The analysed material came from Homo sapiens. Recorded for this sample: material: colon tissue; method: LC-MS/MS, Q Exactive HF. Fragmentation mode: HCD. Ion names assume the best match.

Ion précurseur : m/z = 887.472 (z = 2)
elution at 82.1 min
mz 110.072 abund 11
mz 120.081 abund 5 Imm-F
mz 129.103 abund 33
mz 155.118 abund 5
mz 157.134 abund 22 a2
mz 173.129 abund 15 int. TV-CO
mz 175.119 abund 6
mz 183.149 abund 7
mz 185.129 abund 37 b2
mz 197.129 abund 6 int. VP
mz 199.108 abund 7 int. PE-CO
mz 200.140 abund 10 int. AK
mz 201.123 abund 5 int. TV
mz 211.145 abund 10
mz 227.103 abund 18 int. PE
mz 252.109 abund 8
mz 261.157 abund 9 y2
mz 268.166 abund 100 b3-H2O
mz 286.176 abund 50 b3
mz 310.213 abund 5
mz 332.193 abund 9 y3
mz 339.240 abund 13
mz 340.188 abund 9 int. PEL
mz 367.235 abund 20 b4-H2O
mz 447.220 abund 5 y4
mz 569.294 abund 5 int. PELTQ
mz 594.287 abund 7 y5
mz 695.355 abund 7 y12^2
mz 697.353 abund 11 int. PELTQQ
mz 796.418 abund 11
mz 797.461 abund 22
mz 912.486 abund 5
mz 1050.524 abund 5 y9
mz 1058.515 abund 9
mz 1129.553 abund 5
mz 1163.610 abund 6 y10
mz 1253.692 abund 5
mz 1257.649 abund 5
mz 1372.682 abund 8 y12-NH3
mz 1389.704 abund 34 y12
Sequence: ALTVPELTQQVFDAKN
Reliability: very strong
Lower-ranked matches: -
Modified residues: none
Elemental formula: C79H128N20O26
Theoretical neutral mass: 1772.9309 Da
Backbone bonds with an ion: 9 of 15
Source protein: Tubulin beta chain (TUBB, P07437)
Protein positions: 283-298
Protein's organism: Homo sapiens
Measured neutral mass: 1772.929 Da
Residues the ladder does not order: A1-L2, P5-E6, T8-V11, K15-N16